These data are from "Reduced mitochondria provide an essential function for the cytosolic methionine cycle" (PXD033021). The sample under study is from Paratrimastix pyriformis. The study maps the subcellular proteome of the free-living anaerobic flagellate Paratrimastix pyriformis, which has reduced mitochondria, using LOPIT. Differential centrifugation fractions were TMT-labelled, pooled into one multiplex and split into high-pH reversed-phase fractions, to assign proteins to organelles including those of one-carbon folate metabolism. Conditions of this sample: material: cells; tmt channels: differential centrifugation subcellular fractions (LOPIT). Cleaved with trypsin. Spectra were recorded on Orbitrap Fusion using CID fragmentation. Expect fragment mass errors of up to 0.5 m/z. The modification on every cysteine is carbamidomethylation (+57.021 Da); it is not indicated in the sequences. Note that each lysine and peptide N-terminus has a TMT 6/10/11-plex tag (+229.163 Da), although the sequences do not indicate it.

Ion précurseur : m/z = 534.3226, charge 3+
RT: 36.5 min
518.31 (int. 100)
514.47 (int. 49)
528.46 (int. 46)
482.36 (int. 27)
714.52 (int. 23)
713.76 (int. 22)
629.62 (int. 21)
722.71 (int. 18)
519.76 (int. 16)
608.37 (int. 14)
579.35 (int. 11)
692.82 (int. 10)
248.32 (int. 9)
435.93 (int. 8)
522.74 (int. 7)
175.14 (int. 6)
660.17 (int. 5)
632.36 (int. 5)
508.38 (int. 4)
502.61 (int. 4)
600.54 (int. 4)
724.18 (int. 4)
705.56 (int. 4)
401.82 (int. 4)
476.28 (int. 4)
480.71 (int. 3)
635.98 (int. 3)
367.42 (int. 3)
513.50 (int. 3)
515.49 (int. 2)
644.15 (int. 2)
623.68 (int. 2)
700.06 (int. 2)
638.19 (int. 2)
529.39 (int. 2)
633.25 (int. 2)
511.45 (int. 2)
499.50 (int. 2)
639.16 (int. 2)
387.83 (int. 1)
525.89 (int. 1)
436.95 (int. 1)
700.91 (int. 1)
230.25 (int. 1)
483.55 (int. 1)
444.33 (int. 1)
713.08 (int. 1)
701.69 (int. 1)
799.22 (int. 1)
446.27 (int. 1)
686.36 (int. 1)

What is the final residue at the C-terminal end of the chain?
R (arginine).

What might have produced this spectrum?
NKTPEEIRR
Estimated confidence: 0.99
Other possibilities: n/a

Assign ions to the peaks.
y1 = 175.14 | y8++ = 629.62 | b3++ = 401.82 | b5++ = 514.47 | b6++ = 579.35 | b7++ = 635.98 | b8++ = 713.76 | parent-H2O+++ = 528.46

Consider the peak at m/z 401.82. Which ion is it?
m/z 401.82 is labelled b3++, which refers to the first 3 residues (NKT), charge 2+.

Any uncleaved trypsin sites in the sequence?
2, on the C-terminal side of K2 and R8.

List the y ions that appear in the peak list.
y1 and y8.